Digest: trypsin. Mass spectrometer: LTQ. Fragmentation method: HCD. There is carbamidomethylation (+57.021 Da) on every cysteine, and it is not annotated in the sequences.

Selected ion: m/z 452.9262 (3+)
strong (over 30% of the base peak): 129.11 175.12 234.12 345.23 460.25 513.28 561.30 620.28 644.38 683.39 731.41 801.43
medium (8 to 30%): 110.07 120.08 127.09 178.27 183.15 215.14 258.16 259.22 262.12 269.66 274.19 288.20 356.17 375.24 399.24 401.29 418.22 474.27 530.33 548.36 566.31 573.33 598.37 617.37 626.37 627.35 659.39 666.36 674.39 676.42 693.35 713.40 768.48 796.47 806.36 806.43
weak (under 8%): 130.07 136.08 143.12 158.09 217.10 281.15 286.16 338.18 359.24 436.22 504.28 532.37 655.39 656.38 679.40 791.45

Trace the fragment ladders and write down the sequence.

Converting the precursor at m/z 452.9262 (3+) to neutral mass gives 1355.757 Da.

From a start of water plus a proton (19.018), the y ions read from the C-terminal end:
y1 175.12: +156.10 = R
y2 274.19: +99.07 = V
y3 345.23: +71.04 = A
y4 460.25: +115.02 = D
y5 561.30: +101.05 = T
y6 674.39: +113.09 = L/I
y7 731.41: +57.02 = G
Gap between the last y ion and the whole peptide (MH+): 625.35 = a stretch that the mass alone does not identify

b series, read from the N-terminus, starting from a proton (1.007):
b? 399.24: +398.23 = a stretch that the mass alone does not identify
b? 513.28: +114.04 = N
b? 626.37: +113.09 = L/I
b? 683.39: +57.02 = G
b? 796.47: +113.08 = L/I

Reading, N- to C-terminus: [398.23 Da]NLGLTDAVR (unresolved stretches are given as masses). Leu and Ile weigh the same, so both are written L.

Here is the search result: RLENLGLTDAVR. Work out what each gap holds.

398.23 = RLE (calculated 398.228)
Its calculated mass is 1355.752 Da, and the precursor gives 1355.757.

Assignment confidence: 99%
Assigned peaks: 513.28 b4 | 561.30 y5 | 683.39 b6 | 175.12 y1 | 345.23 y3 | 460.25 y4 | 731.41 y7 | 674.39 y6 | 713.40 y7-H2O | 399.24 b3 | 796.47 b7 | 626.37 b5 | 768.48 a7 | 127.09 b2-NH3²⁺ | 598.37 a5 | 274.19 y2 | 666.36 b6-NH3 | 215.14 int. LT | 655.39 a6 | 656.38 y6-H2O | 158.09 y1-NH3 | 281.15 y5²⁺